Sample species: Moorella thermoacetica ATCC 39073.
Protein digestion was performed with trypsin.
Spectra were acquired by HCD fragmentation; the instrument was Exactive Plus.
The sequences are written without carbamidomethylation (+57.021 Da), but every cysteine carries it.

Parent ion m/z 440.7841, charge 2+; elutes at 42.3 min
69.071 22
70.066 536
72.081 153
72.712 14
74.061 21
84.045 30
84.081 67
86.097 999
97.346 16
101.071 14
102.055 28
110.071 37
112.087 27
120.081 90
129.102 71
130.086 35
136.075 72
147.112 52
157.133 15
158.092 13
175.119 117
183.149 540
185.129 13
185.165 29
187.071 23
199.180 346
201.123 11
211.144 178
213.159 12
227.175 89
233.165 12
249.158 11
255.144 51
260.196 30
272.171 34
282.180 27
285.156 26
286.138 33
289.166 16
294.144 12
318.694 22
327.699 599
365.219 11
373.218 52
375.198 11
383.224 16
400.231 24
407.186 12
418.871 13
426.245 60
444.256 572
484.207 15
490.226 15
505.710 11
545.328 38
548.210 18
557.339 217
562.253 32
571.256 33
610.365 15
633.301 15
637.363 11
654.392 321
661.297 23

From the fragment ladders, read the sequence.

At charge 2+, a precursor m/z of 440.7841 gives a neutral mass of 879.554 Da.

y ladder, starting at 19.018 for water plus a proton, read from the C-terminus:
y1 175.119: +156.101 = R
y2 272.171: +97.052 = P
y3 373.218: +101.047 = T
y4 444.256: +71.038 = A
y5 557.339: +113.083 = L/I
y6 654.392: +97.053 = P
Gap between the last y ion and the whole peptide (MH+): 226.17 = possibly L/I + L/I

Reading, N- to C-terminus: [226.17 Da]PLATPR (unresolved stretches are given as masses). L stands for leucine or isoleucine, which have the same mass.

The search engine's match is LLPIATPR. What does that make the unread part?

LL weighs 226.168, for the gap of 226.17.
Calculated mass 879.554 Da; observed 879.554 Da.

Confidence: very high
Fragment annotation:
70.066 immonium P
74.061 immonium T
86.097 immonium L/I
112.087 immonium R-17
157.133 internal IA-28
158.092 y1-17
175.119 y1
183.149 internal LP-28
185.129 internal IA
199.180 a2
211.144 internal LP
227.175 b2
255.144 y2-17
272.171 y2
282.180 internal PIA
318.694 y6-18^2
327.699 y6^2
373.218 y3
426.245 y4-18
444.256 y4
557.339 y5
637.363 y6-17
654.392 y6